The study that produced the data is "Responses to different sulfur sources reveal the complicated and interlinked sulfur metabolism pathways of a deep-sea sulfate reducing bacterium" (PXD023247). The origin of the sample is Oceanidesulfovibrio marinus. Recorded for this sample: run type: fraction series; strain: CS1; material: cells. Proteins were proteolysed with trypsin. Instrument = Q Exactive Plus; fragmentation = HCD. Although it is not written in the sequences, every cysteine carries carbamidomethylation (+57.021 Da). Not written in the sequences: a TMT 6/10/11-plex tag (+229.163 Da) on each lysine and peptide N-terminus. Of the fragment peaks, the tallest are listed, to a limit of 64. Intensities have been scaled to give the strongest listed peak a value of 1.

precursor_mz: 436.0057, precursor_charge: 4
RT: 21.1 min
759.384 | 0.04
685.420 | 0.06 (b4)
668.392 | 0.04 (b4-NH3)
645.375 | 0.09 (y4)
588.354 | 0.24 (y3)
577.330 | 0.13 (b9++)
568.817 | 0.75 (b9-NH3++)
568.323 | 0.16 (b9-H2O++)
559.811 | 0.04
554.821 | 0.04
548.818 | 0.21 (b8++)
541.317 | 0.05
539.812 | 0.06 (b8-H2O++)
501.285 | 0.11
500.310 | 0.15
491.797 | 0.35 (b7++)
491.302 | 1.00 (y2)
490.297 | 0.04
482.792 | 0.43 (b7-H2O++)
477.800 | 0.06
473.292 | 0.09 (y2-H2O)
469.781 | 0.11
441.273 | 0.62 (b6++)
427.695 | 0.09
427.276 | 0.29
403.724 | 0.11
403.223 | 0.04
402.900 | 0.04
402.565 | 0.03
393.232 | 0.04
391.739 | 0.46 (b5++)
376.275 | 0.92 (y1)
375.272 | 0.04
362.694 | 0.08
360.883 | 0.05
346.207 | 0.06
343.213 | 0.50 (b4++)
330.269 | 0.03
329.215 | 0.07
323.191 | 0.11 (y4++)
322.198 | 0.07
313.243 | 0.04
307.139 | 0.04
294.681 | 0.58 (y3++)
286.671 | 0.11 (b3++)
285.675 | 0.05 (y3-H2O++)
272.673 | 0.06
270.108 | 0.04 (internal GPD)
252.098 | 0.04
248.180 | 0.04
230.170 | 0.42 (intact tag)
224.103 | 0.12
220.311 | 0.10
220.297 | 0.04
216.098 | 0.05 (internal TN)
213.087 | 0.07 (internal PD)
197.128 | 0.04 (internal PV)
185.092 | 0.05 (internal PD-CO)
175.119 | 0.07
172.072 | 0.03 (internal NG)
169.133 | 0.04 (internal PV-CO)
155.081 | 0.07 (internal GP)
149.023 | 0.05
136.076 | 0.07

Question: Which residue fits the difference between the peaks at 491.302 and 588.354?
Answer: Observed 97.052, residue mass 97.053, matched to proline (P).

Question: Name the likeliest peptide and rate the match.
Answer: RGELPVTNGPDK (confident)

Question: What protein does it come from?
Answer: Dinitrogenase iron-molybdenum cofactor biosynthesis protein (DQK91_17270, A0A6P1ZC03), residues 104 to 115.

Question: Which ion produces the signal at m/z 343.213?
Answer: What appears at m/z 343.213 is b4++, namely the first 4 residues (RGEL), charge 2+.